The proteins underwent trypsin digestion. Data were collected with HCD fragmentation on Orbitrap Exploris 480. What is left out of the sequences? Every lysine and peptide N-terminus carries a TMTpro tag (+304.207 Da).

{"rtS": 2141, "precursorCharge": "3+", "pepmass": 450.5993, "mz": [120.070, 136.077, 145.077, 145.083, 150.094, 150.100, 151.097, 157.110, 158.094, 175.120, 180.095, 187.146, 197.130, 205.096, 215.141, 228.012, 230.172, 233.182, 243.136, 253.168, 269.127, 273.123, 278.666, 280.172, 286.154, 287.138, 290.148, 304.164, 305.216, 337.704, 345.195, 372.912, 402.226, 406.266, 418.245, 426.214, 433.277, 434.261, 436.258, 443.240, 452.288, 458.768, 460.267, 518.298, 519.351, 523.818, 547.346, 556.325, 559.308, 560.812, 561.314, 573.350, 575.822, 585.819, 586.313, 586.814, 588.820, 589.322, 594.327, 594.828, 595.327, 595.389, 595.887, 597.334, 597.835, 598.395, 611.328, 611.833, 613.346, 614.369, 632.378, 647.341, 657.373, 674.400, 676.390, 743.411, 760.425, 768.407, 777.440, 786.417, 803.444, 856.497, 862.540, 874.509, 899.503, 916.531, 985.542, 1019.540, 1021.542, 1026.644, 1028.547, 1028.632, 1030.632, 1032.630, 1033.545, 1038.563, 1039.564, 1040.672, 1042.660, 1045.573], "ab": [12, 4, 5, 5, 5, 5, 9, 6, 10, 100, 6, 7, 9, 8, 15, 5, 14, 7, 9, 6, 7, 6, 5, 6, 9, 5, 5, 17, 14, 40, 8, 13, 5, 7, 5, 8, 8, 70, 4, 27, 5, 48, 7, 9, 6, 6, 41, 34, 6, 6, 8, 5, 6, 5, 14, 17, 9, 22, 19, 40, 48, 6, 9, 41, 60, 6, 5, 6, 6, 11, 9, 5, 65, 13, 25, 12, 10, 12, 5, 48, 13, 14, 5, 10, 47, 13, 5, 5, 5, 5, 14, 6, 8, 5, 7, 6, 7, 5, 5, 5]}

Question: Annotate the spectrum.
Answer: 175.120 y1 | 304.164 y2 | 460.267 y3 | 573.350 y4 | 674.400 y5 | 337.704 y5 2+ | 803.444 y6 | 402.226 y6 2+ | 916.531 y7 | 458.768 y7 2+ | 434.261 b1 | 547.346 b2 | 676.390 b3 | 777.440 b4 | 523.818 b6 2+ | 157.110 y1-H2O | 158.094 y1-NH3 | 286.154 y2-H2O | 287.138 y2-NH3 | 443.240 y3-NH3 | 556.325 y4-NH3 | 278.666 y4-NH3 2+ | 657.373 y5-NH3 | 786.417 y6-NH3 | 899.503 y7-NH3 | 406.266 a1 | 519.351 a2 | 187.146 internal-TL-CO | 197.130 internal-TL-H2O | 215.141 internal-TL | 243.136 internal-LE | 305.216 intact tag

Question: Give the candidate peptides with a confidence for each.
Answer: ELETLRER
Confidence: 99%

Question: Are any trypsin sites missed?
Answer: 1 altogether: after R6.

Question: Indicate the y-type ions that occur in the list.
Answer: y1, y2, y3, y4, y5, y6 and y7.

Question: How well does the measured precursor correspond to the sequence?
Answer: That is an error of +9.3 ppm, since the calculated m/z is 450.5951.